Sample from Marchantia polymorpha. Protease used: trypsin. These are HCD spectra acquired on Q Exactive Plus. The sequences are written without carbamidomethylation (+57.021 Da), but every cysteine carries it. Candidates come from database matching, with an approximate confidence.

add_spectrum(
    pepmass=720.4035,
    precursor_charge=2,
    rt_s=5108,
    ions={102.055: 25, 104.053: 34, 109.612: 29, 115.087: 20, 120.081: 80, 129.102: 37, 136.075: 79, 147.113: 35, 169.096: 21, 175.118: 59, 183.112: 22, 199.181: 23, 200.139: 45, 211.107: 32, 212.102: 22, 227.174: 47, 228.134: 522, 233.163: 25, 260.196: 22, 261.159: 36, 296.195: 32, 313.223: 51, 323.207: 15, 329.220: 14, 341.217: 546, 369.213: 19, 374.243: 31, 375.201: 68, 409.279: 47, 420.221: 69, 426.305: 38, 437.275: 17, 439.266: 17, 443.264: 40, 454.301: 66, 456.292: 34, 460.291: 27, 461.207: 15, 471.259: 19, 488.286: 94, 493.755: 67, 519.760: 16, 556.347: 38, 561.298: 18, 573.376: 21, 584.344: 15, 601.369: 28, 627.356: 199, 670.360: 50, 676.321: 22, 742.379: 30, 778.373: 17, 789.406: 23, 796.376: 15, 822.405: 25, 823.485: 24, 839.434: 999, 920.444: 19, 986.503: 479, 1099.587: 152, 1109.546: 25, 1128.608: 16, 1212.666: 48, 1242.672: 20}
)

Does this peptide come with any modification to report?
No, there is none to report.

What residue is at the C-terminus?
It is arginine (R).

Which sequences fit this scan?
INLLFPDGNPALR 99%

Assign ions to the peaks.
[(120.081, "immonium F"), (169.096, "int PA"), (175.118, "y1"), (199.181, "int LL-CO"), (200.139, "a2"), (211.107, "b2-NH3"), (212.102, "int NP"), (227.174, "int LL"), (228.134, "b2"), (233.163, "int LF-CO"), (261.159, "int LF"), (313.223, "a3"), (323.207, "b3-H2O"), (341.217, "b3"), (374.243, "int LLF"), (420.221, "y8^2+"), (426.305, "a4"), (437.275, "b4-NH3"), (439.266, "y4-NH3"), (454.301, "b4"), (456.292, "y4"), (488.286, "int NLLF"), (493.755, "y9^2+"), (573.376, "a5"), (584.344, "b5-NH3"), (601.369, "b5"), (627.356, "y6"), (742.379, "y7"), (822.405, "y8-NH3"), (839.434, "y8"), (986.503, "y9"), (1099.587, "y10"), (1212.666, "y11")]

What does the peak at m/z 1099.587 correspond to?
mz=1099.587; ion=y10; description=the last 10 residues (LFPDGNPALR), charge 1+

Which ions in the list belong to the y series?
y1, y4, y6, y7, y8, y9, y10 and y11.

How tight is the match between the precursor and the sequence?
Calculated m/z: 720.4039; error: -0.6 ppm.

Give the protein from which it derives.
Fe2OG dioxygenase domain-containing protein (Mp_1g11700, A0AAF6AP35), residues 218 to 230.